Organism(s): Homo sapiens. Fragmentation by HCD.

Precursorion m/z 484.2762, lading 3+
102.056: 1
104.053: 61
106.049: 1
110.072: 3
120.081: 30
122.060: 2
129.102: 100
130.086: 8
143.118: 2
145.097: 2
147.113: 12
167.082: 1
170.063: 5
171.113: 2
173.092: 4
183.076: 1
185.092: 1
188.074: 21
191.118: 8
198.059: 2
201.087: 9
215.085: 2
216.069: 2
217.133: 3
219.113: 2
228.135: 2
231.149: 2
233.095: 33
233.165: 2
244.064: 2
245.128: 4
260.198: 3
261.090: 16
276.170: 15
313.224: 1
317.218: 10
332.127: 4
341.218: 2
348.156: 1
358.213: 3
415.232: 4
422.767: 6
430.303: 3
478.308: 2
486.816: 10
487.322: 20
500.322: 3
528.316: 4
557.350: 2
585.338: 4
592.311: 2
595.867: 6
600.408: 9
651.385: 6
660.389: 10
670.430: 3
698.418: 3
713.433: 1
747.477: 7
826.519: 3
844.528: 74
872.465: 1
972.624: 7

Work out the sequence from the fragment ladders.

The precursor, m/z 484.2762 with charge state 3+, has neutral mass 1449.807 Da.

y ladder as read from the C-terminus, with water plus a proton (19.018) as the base:
y1 147.113: +128.095 = K
y2 260.198: +113.085 = L/I
y3 317.218: +57.020 = G
y4 430.303: +113.085 = L/I
y5 487.322: +57.019 = G
y6 600.408: +113.086 = L/I
y7 747.477: +147.069 = F
y8 844.528: +97.051 = P
y9 972.624: +128.096 = K
Mass difference, last y ion to MH+: 478.19 = a stretch that the mass alone does not identify

In the b series, reading runs from the N-terminus and begins at a proton (1.007):
b2 261.090: +260.083 = a gap consistent with E + M
b3 332.127: +71.037 = A

From b 332.127, y 972.624 and the neutral mass: 147.07 = F

What the steps support is <260.083>AFKPFLGLGLK; they leave the rest open. L is written for L/I.

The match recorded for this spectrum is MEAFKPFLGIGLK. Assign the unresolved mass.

260.083: ME, 260.083 by calculation
Total: 1449.805 Da calculated, 1449.807 Da from the precursor.

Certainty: firm, 99%
Fragment annotation: y1-H2O 129.10, y8 844.53, Imm-M 104.05, a2 233.10, Imm-F 120.08, y5 487.32, b2 261.09, int FK 276.17, y1 147.11, y12++ 660.39, y3 317.22, y9++ 486.82, int EA 201.09, y6 600.41, int AF-CO 191.12, y1-NH3 130.09, y9 972.62, y7 747.48, y12-H2O++ 651.39, y8++ 422.77, y11++ 595.87, int PF 245.13, int PFLG 415.23, int PFLGIG 585.34, int PFLGI 528.32, b3 332.13, int EA-CO 173.09, int PFL 358.21, y2 260.20, y4 430.30, int PF-CO 217.13, int GIG 228.14, int LG-CO 143.12, int LGIG 341.22, int AF 219.11, int LG 171.11, int EAF 348.16, Imm-E 102.06, int EA-H2O 183.08